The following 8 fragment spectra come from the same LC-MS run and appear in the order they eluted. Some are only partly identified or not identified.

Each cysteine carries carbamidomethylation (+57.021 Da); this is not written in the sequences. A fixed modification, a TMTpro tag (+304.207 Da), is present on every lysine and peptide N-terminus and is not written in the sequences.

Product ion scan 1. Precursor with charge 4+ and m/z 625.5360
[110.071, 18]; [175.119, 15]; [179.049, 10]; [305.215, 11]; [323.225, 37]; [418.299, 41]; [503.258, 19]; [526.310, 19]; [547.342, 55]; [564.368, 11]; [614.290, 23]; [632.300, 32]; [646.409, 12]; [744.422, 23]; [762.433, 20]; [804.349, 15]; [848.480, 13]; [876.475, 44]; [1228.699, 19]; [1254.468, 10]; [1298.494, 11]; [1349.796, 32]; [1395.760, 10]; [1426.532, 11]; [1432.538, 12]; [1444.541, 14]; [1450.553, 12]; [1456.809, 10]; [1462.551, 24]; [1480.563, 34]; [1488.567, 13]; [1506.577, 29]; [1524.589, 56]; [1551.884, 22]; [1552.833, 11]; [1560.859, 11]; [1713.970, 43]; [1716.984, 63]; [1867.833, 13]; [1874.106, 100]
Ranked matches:
  LEQSNVPEGPGSGTGDESSGPR + a calcium ion in place of two protons (+37.947 Da) (site open) (prob. 0.40)
  other (prob. 0.60)
Fragment ions: [(175.12, "y1"), (503.26, "y5"), (632.30, "y6"), (804.35, "y8"), (1524.59, "y16"), (418.30, "b1"), (547.34, "b2"), (762.43, "b4"), (876.48, "b5"), (1867.83, "b16"), (614.29, "y6-H2O"), (1506.58, "y16-H2O"), (744.42, "b4-H2O"), (848.48, "a5"), (305.22, "tag ion")]

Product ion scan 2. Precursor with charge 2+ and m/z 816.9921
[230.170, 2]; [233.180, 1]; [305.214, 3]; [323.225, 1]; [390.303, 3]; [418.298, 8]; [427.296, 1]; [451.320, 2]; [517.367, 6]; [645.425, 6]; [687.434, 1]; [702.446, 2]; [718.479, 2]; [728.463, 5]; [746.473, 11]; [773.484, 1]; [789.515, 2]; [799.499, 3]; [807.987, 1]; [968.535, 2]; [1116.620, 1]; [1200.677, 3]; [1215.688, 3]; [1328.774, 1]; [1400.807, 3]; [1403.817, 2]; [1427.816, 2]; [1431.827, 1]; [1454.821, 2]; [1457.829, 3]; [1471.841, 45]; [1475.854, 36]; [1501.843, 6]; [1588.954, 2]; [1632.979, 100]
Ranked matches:
  LVQTAELTK, carrying a sodium ion in place of a proton (+21.982 Da) at an undetermined site (prob. 0.90)
Fragment ions: [(451.32, "y1"), (1116.62, "y7"), (1215.69, "y8"), (418.30, "b1"), (517.37, "b2"), (645.43, "b3"), (746.47, "b4"), (968.54, "b6"), (728.46, "b4-H2O"), (799.50, "b5-H2O"), (390.30, "a1"), (718.48, "a4"), (807.99, "precursor-H2O++"), (1632.98, "precursor"), (305.21, "tag ion")]

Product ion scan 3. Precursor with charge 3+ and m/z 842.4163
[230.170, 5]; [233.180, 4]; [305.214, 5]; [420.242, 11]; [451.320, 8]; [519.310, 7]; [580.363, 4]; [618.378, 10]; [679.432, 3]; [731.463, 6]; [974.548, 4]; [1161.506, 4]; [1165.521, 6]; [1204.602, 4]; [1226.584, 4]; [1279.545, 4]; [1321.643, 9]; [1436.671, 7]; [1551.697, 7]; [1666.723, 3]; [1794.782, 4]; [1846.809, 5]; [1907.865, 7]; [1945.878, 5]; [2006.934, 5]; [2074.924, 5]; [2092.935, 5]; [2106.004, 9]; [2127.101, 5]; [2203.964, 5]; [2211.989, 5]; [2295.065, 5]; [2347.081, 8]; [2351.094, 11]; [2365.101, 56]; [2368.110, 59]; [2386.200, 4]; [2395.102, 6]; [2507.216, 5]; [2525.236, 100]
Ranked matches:
  DVVIQDDDVECTMVEK with a sodium ion in place of a proton (+21.982 Da) (unlocalised) (prob. 0.90)
Fragment ions: [(451.32, "y1"), (580.36, "y2"), (679.43, "y3"), (1321.64, "y8"), (1436.67, "y9"), (1551.70, "y10"), (1666.72, "y11"), (1794.78, "y12"), (1907.87, "y13"), (2006.93, "y14"), (2106.00, "y15"), (420.24, "b1"), (519.31, "b2"), (618.38, "b3"), (731.46, "b4"), (974.55, "b6"), (1204.60, "b8"), (1846.81, "b13"), (1945.88, "b14"), (2074.92, "b15"), (2525.24, "precursor"), (305.21, "tag ion")]

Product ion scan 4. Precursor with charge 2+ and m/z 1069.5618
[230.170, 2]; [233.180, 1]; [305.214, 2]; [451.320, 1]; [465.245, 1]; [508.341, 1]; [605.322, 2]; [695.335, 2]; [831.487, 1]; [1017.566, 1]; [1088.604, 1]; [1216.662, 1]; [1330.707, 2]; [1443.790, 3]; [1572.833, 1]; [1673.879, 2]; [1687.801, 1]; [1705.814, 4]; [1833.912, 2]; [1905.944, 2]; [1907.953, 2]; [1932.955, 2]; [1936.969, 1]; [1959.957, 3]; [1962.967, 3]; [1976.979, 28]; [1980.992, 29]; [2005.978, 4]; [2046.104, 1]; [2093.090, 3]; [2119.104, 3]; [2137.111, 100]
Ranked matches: none found

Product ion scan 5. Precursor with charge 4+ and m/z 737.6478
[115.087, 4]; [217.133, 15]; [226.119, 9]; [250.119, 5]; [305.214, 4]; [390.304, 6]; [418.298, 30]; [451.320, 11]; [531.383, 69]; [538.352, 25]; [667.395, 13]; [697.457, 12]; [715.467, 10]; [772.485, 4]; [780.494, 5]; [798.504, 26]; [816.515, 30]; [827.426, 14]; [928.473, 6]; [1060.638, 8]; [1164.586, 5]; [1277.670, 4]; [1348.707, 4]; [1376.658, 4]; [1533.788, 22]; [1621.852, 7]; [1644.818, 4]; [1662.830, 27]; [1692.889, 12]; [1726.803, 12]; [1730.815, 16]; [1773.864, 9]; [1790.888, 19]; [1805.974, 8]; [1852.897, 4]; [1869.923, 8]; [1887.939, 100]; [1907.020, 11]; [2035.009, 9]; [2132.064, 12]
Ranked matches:
  IIPSTPFPQEGQALTLTCESK, carrying a sodium ion in place of a proton (+21.982 Da) at an undetermined site (prob. 0.90)
Fragment ions: [(451.32, "y1"), (538.35, "y2"), (667.40, "y3"), (827.43, "y4"), (928.47, "y5"), (1662.83, "y12"), (1790.89, "y13"), (1887.94, "y14"), (2035.01, "y15"), (2132.06, "y16"), (418.30, "b1"), (531.38, "b2"), (715.47, "b4"), (816.52, "b5"), (1060.64, "b7"), (1621.85, "b12"), (1692.89, "b13"), (1805.97, "b14"), (1907.02, "b15"), (1644.82, "y12-H2O"), (1773.86, "y13-NH3"), (1869.92, "y14-H2O"), (697.46, "b4-H2O"), (798.50, "b5-H2O"), (390.30, "a1"), (226.12, "int(PQ)"), (305.21, "tag ion")]

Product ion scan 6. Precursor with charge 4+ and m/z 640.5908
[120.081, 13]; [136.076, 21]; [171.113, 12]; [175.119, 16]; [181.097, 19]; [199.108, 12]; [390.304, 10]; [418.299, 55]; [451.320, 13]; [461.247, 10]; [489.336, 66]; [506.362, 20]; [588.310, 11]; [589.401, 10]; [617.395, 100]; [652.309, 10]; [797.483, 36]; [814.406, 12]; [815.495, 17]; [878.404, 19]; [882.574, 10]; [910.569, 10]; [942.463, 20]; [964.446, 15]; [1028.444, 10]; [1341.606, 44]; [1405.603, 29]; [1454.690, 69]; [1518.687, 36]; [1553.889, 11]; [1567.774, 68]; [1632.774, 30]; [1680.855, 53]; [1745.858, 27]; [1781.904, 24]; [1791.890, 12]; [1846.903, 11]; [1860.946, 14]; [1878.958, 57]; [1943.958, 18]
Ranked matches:
  IAQPTLLLYVDAGPETM[Oxidation]TQR + a sodium ion in place of a proton (+21.982 Da) (site open) (prob. 0.90)
Fragment ions: [(175.12, "y1"), (652.31, "y5"), (878.40, "y7"), (1405.60, "y12"), (1518.69, "y13"), (418.30, "b1"), (489.34, "b2"), (617.40, "b3"), (815.50, "b5"), (1553.89, "b11"), (588.31, "y5-CH4SO"), (814.41, "y7-CH4SO"), (942.46, "y9-CH4SO"), (1341.61, "y12-CH4SO"), (1454.69, "y13-CH4SO"), (1567.77, "y14-CH4SO"), (1680.86, "y15-CH4SO"), (1781.90, "y16-CH4SO"), (1878.96, "y17-CH4SO"), (797.48, "b5-H2O"), (910.57, "b6-H2O"), (390.30, "a1"), (589.40, "a3"), (171.11, "int(PT-CO)"), (181.10, "int(PT-H2O)"), (199.11, "int(PT)"), (136.08, "immonium Y")]

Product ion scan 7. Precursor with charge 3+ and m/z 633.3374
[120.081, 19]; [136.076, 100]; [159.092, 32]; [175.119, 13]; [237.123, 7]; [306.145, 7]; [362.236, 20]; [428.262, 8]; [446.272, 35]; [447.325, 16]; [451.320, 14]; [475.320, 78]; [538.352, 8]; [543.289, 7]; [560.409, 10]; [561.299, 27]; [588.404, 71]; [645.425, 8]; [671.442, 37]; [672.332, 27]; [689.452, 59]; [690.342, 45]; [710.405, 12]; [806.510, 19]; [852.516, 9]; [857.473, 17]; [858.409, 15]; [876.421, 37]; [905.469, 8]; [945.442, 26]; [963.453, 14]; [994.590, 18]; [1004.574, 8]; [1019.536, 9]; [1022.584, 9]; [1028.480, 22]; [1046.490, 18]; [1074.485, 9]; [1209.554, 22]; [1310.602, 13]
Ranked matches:
  GLLTYT[Dehydrated]SWEDALSR (prob. 0.65)
  GLLTYTS[Dehydrated]WEDALSR (prob. 0.20)
Fragment ions (best match): [(175.12, "y1"), (446.27, "y4"), (561.30, "y5"), (690.34, "y6"), (876.42, "y7"), (963.45, "y8"), (1046.49, "y9"), (1209.55, "y10"), (1310.60, "y11"), (362.24, "b1"), (475.32, "b2"), (588.40, "b3"), (689.45, "b4"), (852.52, "b5"), (1022.58, "b7"), (428.26, "y4-H2O"), (543.29, "y5-H2O"), (672.33, "y6-H2O"), (858.41, "y7-H2O"), (945.44, "y8-H2O"), (1028.48, "y9-H2O"), (671.44, "b4-H2O"), (1004.57, "b7-H2O"), (447.33, "a2"), (560.41, "a3"), (994.59, "a7"), (136.08, "immonium Y"), (159.09, "immonium W")]

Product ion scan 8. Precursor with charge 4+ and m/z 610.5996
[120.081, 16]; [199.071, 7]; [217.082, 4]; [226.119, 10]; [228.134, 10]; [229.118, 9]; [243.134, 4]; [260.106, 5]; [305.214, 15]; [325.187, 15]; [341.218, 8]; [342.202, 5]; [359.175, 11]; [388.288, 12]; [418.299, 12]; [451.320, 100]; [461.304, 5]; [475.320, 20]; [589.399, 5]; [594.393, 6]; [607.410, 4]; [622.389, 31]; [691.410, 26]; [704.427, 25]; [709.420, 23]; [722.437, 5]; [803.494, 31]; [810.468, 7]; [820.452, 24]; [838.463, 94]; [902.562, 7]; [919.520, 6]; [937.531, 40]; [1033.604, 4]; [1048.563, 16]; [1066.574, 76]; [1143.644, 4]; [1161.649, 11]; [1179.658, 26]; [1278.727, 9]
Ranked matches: no peptide assigned

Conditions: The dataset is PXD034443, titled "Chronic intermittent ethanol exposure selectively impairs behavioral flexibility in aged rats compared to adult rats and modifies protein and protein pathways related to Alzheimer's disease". The sample material stems from Rattus norvegicus. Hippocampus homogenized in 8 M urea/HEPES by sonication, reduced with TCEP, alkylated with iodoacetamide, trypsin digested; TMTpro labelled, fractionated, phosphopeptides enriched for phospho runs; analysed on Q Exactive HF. The sample: material: hippocampus; time: aged (70 weeks old at start); tmt mix: ethanol gavage and water gavage rats; fraction: 9. Digestion protease: trypsin. The mass spectrometer used for acquisition was Q Exactive HF.